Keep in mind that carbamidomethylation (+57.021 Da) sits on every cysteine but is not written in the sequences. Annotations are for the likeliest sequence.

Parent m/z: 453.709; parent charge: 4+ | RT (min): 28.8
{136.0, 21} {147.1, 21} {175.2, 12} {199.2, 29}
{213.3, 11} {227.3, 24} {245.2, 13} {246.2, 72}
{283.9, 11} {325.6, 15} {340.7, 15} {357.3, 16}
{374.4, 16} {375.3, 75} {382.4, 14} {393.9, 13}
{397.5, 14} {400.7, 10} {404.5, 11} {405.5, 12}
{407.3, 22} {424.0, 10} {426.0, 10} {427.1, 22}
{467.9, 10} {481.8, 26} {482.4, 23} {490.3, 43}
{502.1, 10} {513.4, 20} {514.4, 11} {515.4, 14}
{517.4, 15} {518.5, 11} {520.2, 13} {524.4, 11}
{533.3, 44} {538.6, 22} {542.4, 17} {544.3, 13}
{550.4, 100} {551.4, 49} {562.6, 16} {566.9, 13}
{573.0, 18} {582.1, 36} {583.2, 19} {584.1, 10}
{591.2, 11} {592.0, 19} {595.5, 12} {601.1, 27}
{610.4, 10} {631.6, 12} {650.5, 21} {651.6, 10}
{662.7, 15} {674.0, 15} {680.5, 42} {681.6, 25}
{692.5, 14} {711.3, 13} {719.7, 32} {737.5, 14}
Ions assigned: 175.2 [y1], 246.2 [y2], 375.3 [y3], 490.3 [y4], 737.5 [y6], 426.0 [y7(2+)], 601.1 [y10(2+)], 550.4 [y14(3+)], 513.4 [b4], 481.8 [b8(2+)], 538.6 [b9(2+)], 582.1 [b10(2+)], 719.7 [b12(2+)], 650.5 [y5 or y11(2+)]
Putative peptide: YPHDVVNHLSCDEAR
Confidence in the match: near certain
Other contenders: none found
Molecular formula: C76H114N24O26S | Backbone bonds with an ion: 10 of 14 | Neutral mass: 1810.807 Da

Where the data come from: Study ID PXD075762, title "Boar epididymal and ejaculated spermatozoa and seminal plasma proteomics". In terms of species, the sample is from Sus scrofa domesticus. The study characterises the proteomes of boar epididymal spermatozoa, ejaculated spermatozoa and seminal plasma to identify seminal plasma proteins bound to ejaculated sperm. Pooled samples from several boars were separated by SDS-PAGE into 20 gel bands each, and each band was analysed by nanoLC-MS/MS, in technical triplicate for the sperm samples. Sample conditions: strain: Pietrain; material: epididymal spermatozoa; health: mature fertile; fraction: gel band 18; extract: SDS extraction, SDS-PAGE in-gel tryptic digest. Protease: trypsin. How were the spectra acquired? On LTQ Orbitrap Velos, using CID. Fragments were measured at unit resolution, so match them within 0.5 m/z.